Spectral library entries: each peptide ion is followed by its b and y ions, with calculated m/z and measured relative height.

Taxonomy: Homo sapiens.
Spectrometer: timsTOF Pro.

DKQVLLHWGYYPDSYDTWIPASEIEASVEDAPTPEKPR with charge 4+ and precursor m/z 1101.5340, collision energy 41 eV
400.267 ... 100 [y(3)] | 570.288 ... 88 [y(10) 2+] | 584.340 ... 35 [b(5)] | 620.827 ... 67 [b(10) 2+] | 626.362 ... 58 [y(5)] | 697.424 ... 55 [b(6)] | 702.359 ... 52 [b(11) 2+] | 824.462 ... 56 [y(7)] |
834.483 ... 65 [b(7)] | 851.915 ... 62 [b(14) 2+] | 933.446 ... 46 [b(15) 2+] | 990.960 ... 28 [b(16) 2+] | 1012.003 ... 94 [y(19) 2+] | 1020.562 ... 34 [b(8)] | 1041.484 ... 96 [b(17) 2+] | 1068.545 ... 68 [y(20) 2+] |
1134.523 ... 29 [b(18) 2+] | 1139.569 ... 63 [y(10)] | 1161.584 ... 21 [y(21) 2+] | 1191.066 ... 67 [b(19) 2+] | 1269.622 ... 81 [y(23) 2+] | 1275.110 ... 26 [b(21) 2+] | 1325.670 ... 59 [y(12)] | 1351.153 ... 49 [y(24) 2+] |
1383.148 ... 36 [b(23) 2+] | 1396.707 ... 58 [y(13)]

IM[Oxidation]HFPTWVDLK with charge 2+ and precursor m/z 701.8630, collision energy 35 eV
260.197 ... 95 [y(2)] | 375.224 ... 94 [y(3)] | 398.186 ... 100 [b(3)] | 474.292 ... 25 [y(4)] | 545.254 ... 60 [b(4)] | 660.372 ... 49 [y(5)] | 858.472 ... 91 [y(7)] | 929.434 ... 17 [b(7)] |
1005.540 ... 55 [y(8)] | 1142.599 ... 40 [y(9)] | 1143.529 ... 49 [b(9)]

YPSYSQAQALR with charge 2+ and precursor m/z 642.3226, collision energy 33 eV
348.155 ... 58 [b(3)] | 359.240 ... 55 [y(3)] | 487.299 ... 65 [y(4)] | 558.336 ... 73 [y(5)] | 686.394 ... 32 [y(6)] | 773.426 ... 52 [y(7)] | 925.405 ... 56 [b(8)] | 936.490 ... 100 [y(8)] |
1023.522 ... 67 [y(9)] | 1120.575 ... 28 [y(10)]

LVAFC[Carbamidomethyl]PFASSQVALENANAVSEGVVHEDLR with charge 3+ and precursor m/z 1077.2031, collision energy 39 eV
213.160 ... 29 [b(2)] | 284.197 ... 42 [b(3)] | 288.203 ... 29 [y(2)] | 431.265 ... 51 [b(4)] | 462.749 ... 35 [y(8) 2+] | 527.270 ... 30 [y(9) 2+] | 532.273 ... 38 [y(4)] | 570.786 ... 30 [y(10) 2+] |
591.296 ... 100 [b(5)] | 620.320 ... 17 [y(11) 2+] | 655.839 ... 23 [y(12) 2+] | 669.331 ... 16 [y(5)] | 688.349 ... 27 [b(6)] | 712.860 ... 18 [y(13) 2+] | 768.400 ... 9 [y(6)] | 805.400 ... 24 [y(15) 2+] |
835.417 ... 34 [b(7)] | 906.454 ... 27 [b(8)] | 924.490 ... 10 [y(8)] | 961.982 ... 37 [y(18) 2+] | 993.486 ... 18 [b(9)] | 1011.516 ... 15 [y(19) 2+] | 1075.545 ... 21 [y(20) 2+] | 1080.518 ... 10 [b(10)] |
1119.062 ... 28 [y(21) 2+] | 1140.564 ... 21 [y(10)] | 1162.578 ... 35 [y(22) 2+] | 1198.096 ... 25 [y(23) 2+] | 1208.577 ... 4 [b(11)] | 1239.633 ... 9 [y(11)] | 1307.645 ... 9 [b(12)] | 1320.157 ... 56 [y(25) 2+] |
1349.668 ... 32 [b(26) 2+] | 1400.172 ... 48 [y(26) 2+] | 1473.706 ... 36 [y(27) 2+] | 1509.225 ... 9 [y(28) 2+] | 1609.793 ... 13 [y(15)]

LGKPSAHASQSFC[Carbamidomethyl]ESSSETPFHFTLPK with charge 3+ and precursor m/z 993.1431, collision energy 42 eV
357.250 ... 64 [y(3)] | 458.297 ... 64 [y(4)] | 489.262 ... 47 [b(10) 2+] | 606.312 ... 44 [b(12) 2+] | 686.327 ... 45 [b(13) 2+] | 742.425 ... 18 [y(6)] | 750.849 ... 35 [b(14) 2+] | 762.426 ... 25 [b(8)] |
837.881 ... 100 [b(16) 2+] | 849.458 ... 22 [b(9)] | 977.516 ... 9 [b(10)] | 986.546 ... 36 [y(8)] | 996.442 ... 60 [b(19) 2+] | 1087.594 ... 45 [y(9)] | 1144.020 ... 44 [y(20) 2+] | 1216.636 ... 58 [y(10)] |
1303.668 ... 54 [y(11)] | 1340.111 ... 23 [y(24) 2+] | 1367.632 ... 27 [b(25) 2+]

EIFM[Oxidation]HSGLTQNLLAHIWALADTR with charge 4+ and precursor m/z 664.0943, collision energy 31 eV
276.167 ... 100 [y(2)] | 390.202 ... 17 [b(3)] | 391.194 ... 36 [y(3)] | 462.231 ... 49 [y(4)] | 537.238 ... 36 [b(4)] | 541.791 ... 39 [y(9) 2+] | 575.315 ... 31 [y(5)] | 577.309 ... 71 [y(10) 2+] |
580.774 ... 51 [b(10) 2+] | 633.851 ... 35 [y(11) 2+] | 637.795 ... 7 [b(11) 2+] | 646.352 ... 26 [y(6)] | 674.297 ... 34 [b(5)] | 690.393 ... 37 [y(12) 2+] | 747.415 ... 98 [y(13) 2+] | 761.329 ... 37 [b(6)] |
811.444 ... 65 [y(14) 2+] | 818.350 ... 52 [b(7)] | 832.431 ... 35 [y(7)] | 861.968 ... 37 [y(15) 2+] | 911.469 ... 47 [b(16) 2+] | 931.434 ... 35 [b(8)] | 945.515 ... 42 [y(8)] | 990.537 ... 41 [y(18) 2+] |
1032.482 ... 40 [b(9)] | 1059.066 ... 72 [y(19) 2+] | 1082.574 ... 15 [y(9)] | 1153.611 ... 8 [y(10)]

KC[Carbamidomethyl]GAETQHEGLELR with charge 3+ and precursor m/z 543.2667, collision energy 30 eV
288.203 ... 53 [y(2)] | 289.133 ... 70 [b(2)] | 427.230 ... 56 [y(7) 2+] | 456.703 ... 54 [b(8) 2+] | 530.330 ... 48 [y(4)] | 541.783 ... 82 [y(9) 2+] | 546.234 ... 15 [b(5)] | 587.351 ... 62 [y(5)] |
606.304 ... 42 [y(10) 2+] | 670.334 ... 86 [y(12) 2+] | 716.394 ... 100 [y(6)] | 727.341 ... 51 [b(13) 2+] | 750.349 ... 51 [y(13) 2+] | 775.340 ... 33 [b(7)] | 853.453 ... 62 [y(7)] | 981.511 ... 46 [y(8)] |
1082.559 ... 27 [y(9)]

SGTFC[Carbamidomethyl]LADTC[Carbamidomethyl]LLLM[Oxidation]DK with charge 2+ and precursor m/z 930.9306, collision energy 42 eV
246.108 ... 40 [b(3)] | 393.177 ... 7 [b(4)] | 409.175 ... 82 [y(3)] | 522.259 ... 84 [y(4)] | 553.208 ... 50 [b(5)] | 635.343 ... 100 [y(5)] | 666.292 ... 25 [b(6)] | 737.329 ... 63 [b(7)] |
748.427 ... 18 [y(6)] | 852.356 ... 26 [b(8)] | 908.458 ... 44 [y(7)] | 953.403 ... 17 [b(9)] | 1009.506 ... 37 [y(8)] | 1124.533 ... 52 [y(9)] | 1195.570 ... 8 [y(10)] | 1308.654 ... 38 [y(11)] |
1468.684 ... 45 [y(12)]